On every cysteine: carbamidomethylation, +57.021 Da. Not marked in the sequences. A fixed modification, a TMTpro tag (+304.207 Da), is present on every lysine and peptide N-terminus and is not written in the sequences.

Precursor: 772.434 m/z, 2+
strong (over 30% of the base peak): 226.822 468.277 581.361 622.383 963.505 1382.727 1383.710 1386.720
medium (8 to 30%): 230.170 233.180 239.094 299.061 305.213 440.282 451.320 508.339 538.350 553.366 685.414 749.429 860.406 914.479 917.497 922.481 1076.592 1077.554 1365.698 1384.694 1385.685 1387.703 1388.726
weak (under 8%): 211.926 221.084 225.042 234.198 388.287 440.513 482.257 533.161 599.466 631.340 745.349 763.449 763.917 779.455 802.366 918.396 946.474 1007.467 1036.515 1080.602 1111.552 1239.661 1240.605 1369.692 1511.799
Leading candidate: YLPT(+27.99)DNGK (confidence 0.75)
Fragment ions:
451.320 y1+
508.339 y2+
622.383 y3+
963.505 y6+
482.257 y6++
1076.592 y7+
468.277 b1+
581.361 b2+
922.481 b5+
946.474 y6-NH3+
440.282 a1+
553.366 a2+
763.917 precursor-NH3++
305.213 whole tag

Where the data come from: Peptides were generated by digestion with trypsin. The spectra were recorded on Orbitrap Fusion Lumos.